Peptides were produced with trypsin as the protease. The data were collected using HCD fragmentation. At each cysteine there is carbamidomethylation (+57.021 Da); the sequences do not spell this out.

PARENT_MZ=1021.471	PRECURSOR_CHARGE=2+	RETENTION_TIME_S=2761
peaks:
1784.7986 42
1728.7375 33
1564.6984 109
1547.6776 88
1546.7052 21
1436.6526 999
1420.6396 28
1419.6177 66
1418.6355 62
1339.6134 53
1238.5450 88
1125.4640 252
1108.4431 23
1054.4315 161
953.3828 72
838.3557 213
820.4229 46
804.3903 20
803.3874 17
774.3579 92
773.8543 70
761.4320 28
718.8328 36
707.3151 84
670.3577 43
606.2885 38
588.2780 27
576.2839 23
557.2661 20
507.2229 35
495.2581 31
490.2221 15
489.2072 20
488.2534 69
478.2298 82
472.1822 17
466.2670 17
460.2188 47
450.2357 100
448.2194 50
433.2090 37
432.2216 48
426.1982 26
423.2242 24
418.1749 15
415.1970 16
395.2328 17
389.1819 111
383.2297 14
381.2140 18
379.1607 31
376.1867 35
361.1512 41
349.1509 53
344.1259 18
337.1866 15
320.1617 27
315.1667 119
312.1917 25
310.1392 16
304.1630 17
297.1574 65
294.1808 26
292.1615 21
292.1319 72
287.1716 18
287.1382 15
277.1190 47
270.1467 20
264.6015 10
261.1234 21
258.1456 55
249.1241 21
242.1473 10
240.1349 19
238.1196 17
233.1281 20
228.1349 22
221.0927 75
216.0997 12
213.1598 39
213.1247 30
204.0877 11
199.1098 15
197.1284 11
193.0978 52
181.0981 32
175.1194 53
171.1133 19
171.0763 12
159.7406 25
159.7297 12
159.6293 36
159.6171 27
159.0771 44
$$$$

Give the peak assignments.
[(175.12, "y1"), (304.16, "y2"), (432.22, "y3"), (707.32, "y6"), (838.36, "y7"), (953.38, "y8"), (1054.43, "y9"), (1125.46, "y10"), (1238.55, "y11"), (1436.65, "y13"), (718.83, "y13(2+)"), (1564.70, "y14"), (1784.80, "y16"), (159.08, "b2"), (258.15, "b3"), (315.17, "b4"), (478.23, "b5"), (606.29, "b6"), (804.39, "b8"), (287.14, "y2-17"), (415.20, "y3-17"), (1108.44, "y10-17"), (1418.64, "y13-18"), (1419.62, "y13-17"), (1546.71, "y14-18"), (1547.68, "y14-17"), (773.85, "y14-18(2+)"), (240.13, "b3-18"), (297.16, "b4-18"), (460.22, "b5-18"), (588.28, "b6-18"), (287.17, "a4"), (450.24, "a5"), (171.11, "int(AV)"), (181.10, "int(PT-18)"), (193.10, "int(GY-28)"), (199.11, "int(PT)"), (221.09, "int(GY)"), (228.13, "int(AVG)"), (292.13, "int(YQ)"), (294.18, "int(PTL-18)"), (312.19, "int(PTL)"), (320.16, "int(VGY)"), (349.15, "int(GYQ)"), (383.23, "int(PTLA)"), (389.18, "int(YQP)"), (448.22, "int(VGYQ)"), (774.36, "y14-18(2+)+i")]

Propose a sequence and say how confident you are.
SAVGYQPTLATDMGSMQER (high, 99%)